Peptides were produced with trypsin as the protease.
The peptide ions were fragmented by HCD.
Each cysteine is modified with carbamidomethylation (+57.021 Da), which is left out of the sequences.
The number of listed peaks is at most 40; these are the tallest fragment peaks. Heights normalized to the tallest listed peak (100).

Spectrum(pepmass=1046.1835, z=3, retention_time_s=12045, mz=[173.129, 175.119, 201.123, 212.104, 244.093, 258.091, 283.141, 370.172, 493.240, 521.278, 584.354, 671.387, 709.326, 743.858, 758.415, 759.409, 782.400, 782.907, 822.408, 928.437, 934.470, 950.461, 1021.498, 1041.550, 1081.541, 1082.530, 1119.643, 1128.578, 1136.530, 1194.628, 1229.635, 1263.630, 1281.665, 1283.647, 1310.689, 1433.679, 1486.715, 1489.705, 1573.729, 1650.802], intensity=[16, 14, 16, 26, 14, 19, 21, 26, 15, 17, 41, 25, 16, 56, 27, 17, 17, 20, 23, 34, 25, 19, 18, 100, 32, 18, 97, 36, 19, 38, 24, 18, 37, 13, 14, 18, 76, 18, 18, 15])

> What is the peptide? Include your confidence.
{"LSPSGHQNLFLSPNASPCTSPWSSPLAQR": 0.99}

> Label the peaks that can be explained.
a2: 173.13
y1: 175.12
b2: 201.12
internal PN: 212.10
internal PC: 258.09
internal PNA: 283.14
internal SPNA: 370.17
y9 2+: 521.28
y5: 584.35
y6: 671.39
y13 2+: 743.86
y7: 758.42
b15 2+: 782.40
b15 2+ 13C: 782.91
y17 2+: 928.44
b9: 934.47
y9: 1041.55
b10: 1081.54
y10: 1128.58
b11: 1194.63
y11: 1229.64
b12: 1281.67
y13: 1486.72
y14: 1573.73

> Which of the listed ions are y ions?
y1, y5, y6, y7, y9, y10, y11, y13, y14 and y17.

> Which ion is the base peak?
For m/z 1041.550, the assignment is y9: the last 9 residues (PWSSPLAQR), charge 1+.

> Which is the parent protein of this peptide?
La-related protein 6 (LARP6, Q9BRS8), residues 361 to 389.